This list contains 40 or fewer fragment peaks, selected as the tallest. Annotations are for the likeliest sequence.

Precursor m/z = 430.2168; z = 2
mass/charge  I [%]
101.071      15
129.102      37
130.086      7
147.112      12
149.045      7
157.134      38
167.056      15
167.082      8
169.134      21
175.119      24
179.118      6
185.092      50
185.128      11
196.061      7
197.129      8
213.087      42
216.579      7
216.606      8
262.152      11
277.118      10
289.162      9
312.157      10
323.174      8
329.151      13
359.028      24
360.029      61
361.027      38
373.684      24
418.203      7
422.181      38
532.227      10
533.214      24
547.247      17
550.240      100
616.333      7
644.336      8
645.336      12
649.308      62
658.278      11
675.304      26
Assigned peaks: 157.134 a(2), 675.304 y(5), 175.119 y(1), 547.247 y(4), 101.071 Q immonium, 329.151 y(5)-H2O^2, 658.278 y(5)-NH3, 185.128 b(2), 289.162 y(2), 418.203 y(3)
Best hit: ALQEENR - 0.99
PTMs: none
Calculated mass: 858.4195 Da
Intensity explained: 20%
Bond coverage: 5 of 6
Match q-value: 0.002
Protein match: Coiled-coil domain-containing protein 6 (CCDC6, Q16204)
Taxon: Homo sapiens
Neutral mass: 858.419 Da
Order not fixed by the main ion series: A1-L2
Probable co-eluting peptide: DPVQC[+57.0215]SR (2+, m/z 431.20): 213.087 b(2), 262.152 y(2), 312.157 b(3), 422.181 y(3), 550.240 y(4), 649.308 y(5)

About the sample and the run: The analysed material came from Homo sapiens. Recorded for this sample: material: brain tissue; clinical group: control. Protease for the digest: trypsin. MS instrument: Q Exactive HF | fragmentation: HCD.